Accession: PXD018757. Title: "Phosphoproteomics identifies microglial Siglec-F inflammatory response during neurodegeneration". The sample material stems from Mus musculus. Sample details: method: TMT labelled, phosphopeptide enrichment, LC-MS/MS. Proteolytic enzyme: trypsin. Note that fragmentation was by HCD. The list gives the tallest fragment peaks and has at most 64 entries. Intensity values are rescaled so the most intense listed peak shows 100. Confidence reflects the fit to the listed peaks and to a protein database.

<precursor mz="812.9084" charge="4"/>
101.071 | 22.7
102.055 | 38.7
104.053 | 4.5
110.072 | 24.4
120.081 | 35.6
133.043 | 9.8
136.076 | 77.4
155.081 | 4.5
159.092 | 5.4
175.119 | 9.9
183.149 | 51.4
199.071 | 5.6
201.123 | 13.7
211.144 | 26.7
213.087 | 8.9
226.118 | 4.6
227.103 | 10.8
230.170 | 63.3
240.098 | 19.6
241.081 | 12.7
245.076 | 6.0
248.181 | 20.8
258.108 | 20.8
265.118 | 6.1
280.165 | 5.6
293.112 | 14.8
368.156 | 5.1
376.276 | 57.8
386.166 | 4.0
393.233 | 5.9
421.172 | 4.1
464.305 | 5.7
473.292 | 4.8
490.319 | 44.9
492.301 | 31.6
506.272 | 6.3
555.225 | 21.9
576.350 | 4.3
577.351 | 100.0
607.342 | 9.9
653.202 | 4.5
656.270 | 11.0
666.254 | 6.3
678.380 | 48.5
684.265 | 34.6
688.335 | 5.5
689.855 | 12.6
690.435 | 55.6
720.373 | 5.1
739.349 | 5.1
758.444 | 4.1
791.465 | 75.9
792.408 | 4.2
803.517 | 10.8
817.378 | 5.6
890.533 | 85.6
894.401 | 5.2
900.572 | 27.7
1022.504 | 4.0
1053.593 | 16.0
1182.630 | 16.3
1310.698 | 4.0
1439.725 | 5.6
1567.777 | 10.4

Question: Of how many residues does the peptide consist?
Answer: The peptide is 22 residues long.

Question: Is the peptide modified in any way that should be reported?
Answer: Yes. On the peptide: a TMT 6/10/11-plex tag on the N-terminus, phosphorylation on S13, carbamidomethylation on C14 and a TMT 6/10/11-plex tag on K22.

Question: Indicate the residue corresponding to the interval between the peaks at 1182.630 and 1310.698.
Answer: The distance between the peaks is 128.068, which fits the residue mass of glutamine (Q), 128.059.

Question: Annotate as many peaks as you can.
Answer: 101.071 = immonium Q, 102.055 = immonium E, 133.043 = immonium C(cam), 136.076 = immonium Y, 159.092 = immonium W, 183.149 = PL-CO internal, 201.123 = LS internal, 211.144 = PL internal, 226.118 = QP internal, 227.103 = EP internal, 230.170 = cleaved tag, 240.098 = EQ-H2O internal, 245.076 = DE internal, 258.108 = EQ internal, 265.118 = YE-CO internal, 293.112 = YE internal, 368.156 = QEQ-H2O internal, 376.276 = y1, 386.166 = QEQ internal, 393.233 = b1, 421.172 = YEQ internal, 464.305 = a2, 473.292 = y2-NH3, 490.319 = y2, 492.301 = b2, 577.351 = y3, 653.202 = PLS[+79.9663]C[+57.0215]D internal, 678.380 = b3, 690.435 = y4, 791.465 = b4, 803.517 = y5, 890.533 = b5, 900.572 = y6, 1053.593 = b6, 1182.630 = b7, 1310.698 = b8

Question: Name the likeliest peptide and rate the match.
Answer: [+229.1629]-YVWLVYEQEQPLS[+79.9663]C[+57.0215]DEPILSNK[+229.1629] (99%)